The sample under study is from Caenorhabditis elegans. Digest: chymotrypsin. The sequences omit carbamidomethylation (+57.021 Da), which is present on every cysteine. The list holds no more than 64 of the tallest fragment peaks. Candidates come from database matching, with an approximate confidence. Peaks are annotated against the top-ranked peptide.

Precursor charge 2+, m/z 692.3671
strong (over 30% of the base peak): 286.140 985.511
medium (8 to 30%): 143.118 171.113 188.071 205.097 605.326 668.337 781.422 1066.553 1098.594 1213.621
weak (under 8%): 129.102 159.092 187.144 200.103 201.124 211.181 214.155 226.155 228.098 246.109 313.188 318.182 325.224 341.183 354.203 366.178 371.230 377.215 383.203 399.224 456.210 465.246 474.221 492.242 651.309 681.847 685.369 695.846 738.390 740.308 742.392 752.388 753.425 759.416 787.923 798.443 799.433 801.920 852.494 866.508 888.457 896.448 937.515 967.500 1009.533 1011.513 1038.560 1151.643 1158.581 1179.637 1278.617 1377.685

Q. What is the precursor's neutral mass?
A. First m/z − 1.00728, then × 2: 1382.720 Da.

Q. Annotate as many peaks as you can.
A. y8 at 985.51, b3 at 286.14, b10 at 1066.55, a2 at 143.12, b2 at 171.11, y10 at 1213.62, b7 at 781.42, internal PERVGE at 668.34, y9 at 1098.59, y1 at 205.10, a10 at 1038.56, y6 at 759.42, a11 at 1151.64, b11 at 1179.64, a7 at 753.43, y2 at 318.18, y7 at 888.46, a4 at 371.23, W immonium at 159.09, y8-18 at 967.50, internal PER at 383.20, b4 at 399.22, b9 at 937.52, y6-17 at 742.39

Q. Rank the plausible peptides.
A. GIDLPERVGELW (99%)